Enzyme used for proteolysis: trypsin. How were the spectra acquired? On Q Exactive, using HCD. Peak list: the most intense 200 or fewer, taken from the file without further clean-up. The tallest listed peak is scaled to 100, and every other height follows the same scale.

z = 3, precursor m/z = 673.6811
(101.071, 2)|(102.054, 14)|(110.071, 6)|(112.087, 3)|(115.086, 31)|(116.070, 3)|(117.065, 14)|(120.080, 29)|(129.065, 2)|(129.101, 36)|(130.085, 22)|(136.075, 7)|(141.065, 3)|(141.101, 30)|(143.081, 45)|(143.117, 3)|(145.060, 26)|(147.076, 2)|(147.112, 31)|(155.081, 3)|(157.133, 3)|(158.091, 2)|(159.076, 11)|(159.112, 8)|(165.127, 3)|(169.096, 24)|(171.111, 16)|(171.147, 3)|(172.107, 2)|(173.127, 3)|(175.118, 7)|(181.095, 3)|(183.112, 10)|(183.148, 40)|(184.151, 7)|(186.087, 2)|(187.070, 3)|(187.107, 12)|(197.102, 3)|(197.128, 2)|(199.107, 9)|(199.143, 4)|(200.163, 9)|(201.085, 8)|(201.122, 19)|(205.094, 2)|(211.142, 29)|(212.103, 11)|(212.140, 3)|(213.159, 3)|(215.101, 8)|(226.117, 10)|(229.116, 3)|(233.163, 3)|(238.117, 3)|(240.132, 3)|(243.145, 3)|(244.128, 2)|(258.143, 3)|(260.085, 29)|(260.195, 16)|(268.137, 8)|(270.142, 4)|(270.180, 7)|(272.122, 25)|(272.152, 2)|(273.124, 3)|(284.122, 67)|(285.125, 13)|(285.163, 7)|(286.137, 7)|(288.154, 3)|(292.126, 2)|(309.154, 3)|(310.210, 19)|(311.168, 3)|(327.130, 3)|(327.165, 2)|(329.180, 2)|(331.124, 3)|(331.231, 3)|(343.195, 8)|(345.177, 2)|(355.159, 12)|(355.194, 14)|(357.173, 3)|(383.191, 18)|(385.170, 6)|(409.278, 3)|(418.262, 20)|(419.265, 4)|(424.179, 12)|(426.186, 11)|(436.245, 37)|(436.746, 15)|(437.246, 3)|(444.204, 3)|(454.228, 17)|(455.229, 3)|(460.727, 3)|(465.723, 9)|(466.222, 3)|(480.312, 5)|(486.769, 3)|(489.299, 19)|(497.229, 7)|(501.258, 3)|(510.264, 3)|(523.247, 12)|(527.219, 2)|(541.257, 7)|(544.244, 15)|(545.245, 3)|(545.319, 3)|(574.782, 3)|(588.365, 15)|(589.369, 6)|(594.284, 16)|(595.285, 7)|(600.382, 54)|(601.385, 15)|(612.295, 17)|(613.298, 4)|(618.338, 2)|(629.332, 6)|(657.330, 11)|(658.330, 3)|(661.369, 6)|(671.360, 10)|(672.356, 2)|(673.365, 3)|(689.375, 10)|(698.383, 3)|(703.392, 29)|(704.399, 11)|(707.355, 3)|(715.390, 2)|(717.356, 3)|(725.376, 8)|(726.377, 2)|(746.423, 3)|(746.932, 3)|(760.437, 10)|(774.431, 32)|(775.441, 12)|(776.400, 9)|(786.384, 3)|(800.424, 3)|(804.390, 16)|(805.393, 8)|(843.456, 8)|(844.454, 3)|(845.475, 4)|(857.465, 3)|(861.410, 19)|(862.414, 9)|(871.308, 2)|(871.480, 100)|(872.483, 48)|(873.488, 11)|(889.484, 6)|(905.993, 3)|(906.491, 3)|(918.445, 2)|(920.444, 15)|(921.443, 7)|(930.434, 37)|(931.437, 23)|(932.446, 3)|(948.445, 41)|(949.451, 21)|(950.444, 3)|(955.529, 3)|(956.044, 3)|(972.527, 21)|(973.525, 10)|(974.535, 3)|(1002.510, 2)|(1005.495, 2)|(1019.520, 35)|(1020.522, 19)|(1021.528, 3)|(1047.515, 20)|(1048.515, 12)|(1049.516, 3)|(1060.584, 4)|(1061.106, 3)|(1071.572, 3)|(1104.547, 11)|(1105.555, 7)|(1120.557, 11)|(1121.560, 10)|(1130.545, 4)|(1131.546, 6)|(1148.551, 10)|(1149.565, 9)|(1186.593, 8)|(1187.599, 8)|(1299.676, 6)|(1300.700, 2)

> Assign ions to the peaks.
y1 +K = 147.112 | y2 +I = 260.195 | y3 +A = 331.231 | y4 +S = 418.262 | y5 +A = 489.299 | y6 +V = 588.365 | y7 +D = 703.392 | y8 +A = 774.431 | y9 +P = 871.480 | y9^2 = 436.245 | y10 +T = 972.527 | y10^2 = 486.769 | b2 +SG = 145.060 | b3 +D = 260.085 | b4 +A = 331.124 | b6 +GR = 544.244 | b7 +L = 657.330 | b8 +F = 804.390 | b9 +G = 861.410 | b10 +S = 948.445 | b11 +V = 1047.515 | b12 +T = 1148.551 | b12^2 = 574.782 | y1-18 = 129.101 | y1-17 = 130.085 | y4-17^2 = 201.122 | y7-18^2 = 343.195 | b6-17 = 527.219 | b8-18 = 786.384 | b10-18 = 930.434 | b10-18^2 = 465.723 | b12-18 = 1130.545 | b12-17 = 1131.546 | a2 = 117.065 | a7 = 629.332 | a8 = 776.400 | a10 = 920.444 | a11 = 1019.520 | int(AG-28) = 101.071 | int(AG) = 129.065 | int(AS-18) = 141.065 | int(PA-28) = 141.101 | int(VA-28) = 143.117 | int(AS) = 159.076 | int(SV-28) = 159.112 | int(PA) = 169.096 | int(VA) = 171.111 | int(TP-18) = 181.095 | int(DA) = 187.070 | int(SV) = 187.107 | int(TP) = 199.107 | int(FG) = 205.094 | int(DV) = 215.101 | int(GSV-18) = 226.117 | int(VAS-18) = 240.132 | int(GSV) = 244.128 | int(VAS) = 258.143 | int(TPA) = 270.142 | int(PAD) = 284.122 | int(AGR) = 285.163 | int(ADV) = 286.137 | int(SVT) = 288.154 | int(FGS) = 292.126 | int(VASA) = 329.180 | int(GSVT) = 345.177 | int(ADVA) = 357.173 | int(PADV) = 383.191 | int(TPAD) = 385.170 | int(PADVA) = 454.228 | int(PADVAS) = 541.257 | imm. R-17 = 112.087 | imm. F = 120.080 | int(PAD) 13C = 285.125 | y4 13C = 419.265 | y9^2 13C = 436.746 | y9^2 13C2 = 437.246 | int(PADVA) 13C = 455.229 | b10-18^2 13C = 466.222 | b6 13C = 545.245 | y6 13C = 589.369 | b7 13C = 658.330 | y7 13C = 704.399 | y8 13C = 775.441 | b8 13C = 805.393 | b9 13C = 862.414 | y9 13C = 872.483 | y9 13C2 = 873.488 | a10 13C = 921.443 | b10-18 13C = 931.437 | b10-18 13C2 = 932.446 | b10 13C = 949.451 | y10 13C = 973.525 | y10 13C2 = 974.535 | a11 13C = 1020.522 | a11 13C2 = 1021.528 | b11 13C = 1048.515 | b11 13C2 = 1049.516

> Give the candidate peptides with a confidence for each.
SGDAGRLFGSVTPADVASAIK 0.90

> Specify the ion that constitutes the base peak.
mz=871.480; ion=y9; description=the last 9 residues (PADVASAIK), charge 1+